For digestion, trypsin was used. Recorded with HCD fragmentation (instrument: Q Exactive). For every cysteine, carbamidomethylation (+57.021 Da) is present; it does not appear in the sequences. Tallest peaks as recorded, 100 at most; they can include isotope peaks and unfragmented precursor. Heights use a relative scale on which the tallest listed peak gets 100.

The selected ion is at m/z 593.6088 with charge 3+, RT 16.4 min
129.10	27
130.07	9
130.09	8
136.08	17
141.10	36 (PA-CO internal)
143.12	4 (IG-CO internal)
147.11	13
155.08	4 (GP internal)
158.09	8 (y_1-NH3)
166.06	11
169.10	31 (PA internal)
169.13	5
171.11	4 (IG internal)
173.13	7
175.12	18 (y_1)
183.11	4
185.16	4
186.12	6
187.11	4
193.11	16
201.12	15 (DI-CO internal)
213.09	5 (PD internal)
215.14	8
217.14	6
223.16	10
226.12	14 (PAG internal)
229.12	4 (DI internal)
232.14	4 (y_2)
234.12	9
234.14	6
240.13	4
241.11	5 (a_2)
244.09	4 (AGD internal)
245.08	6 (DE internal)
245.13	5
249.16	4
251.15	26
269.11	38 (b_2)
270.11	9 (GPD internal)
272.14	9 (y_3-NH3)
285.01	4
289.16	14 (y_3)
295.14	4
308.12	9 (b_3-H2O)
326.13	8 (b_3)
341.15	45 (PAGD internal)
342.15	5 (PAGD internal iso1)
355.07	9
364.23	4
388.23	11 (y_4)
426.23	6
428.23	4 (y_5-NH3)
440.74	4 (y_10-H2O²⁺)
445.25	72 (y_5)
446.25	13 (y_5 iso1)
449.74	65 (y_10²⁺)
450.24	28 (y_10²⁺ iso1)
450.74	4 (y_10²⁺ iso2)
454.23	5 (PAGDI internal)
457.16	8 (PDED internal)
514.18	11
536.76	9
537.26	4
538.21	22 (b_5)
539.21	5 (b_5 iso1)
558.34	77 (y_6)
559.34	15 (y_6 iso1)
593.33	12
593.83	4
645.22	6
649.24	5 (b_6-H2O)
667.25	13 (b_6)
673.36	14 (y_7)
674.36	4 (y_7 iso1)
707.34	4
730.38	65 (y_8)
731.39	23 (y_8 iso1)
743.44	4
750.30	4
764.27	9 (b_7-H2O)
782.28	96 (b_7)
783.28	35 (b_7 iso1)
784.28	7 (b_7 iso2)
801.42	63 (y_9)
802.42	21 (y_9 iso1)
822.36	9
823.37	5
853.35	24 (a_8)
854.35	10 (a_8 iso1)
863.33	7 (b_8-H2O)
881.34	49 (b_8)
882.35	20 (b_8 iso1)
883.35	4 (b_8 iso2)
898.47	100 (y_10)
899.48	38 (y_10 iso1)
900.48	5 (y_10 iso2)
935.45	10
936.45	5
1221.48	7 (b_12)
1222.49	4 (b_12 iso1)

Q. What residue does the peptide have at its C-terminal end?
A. R (arginine).

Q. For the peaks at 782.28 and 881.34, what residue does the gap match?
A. The gap is 99.06, which matches valine (V), residue mass 99.07.

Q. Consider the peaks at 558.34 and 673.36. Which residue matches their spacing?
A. The match is aspartate (D): gap 115.02, residue mass 115.03.

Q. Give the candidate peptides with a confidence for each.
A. HMGPDEDVPAGDIGVGGR
Reliability: 0.99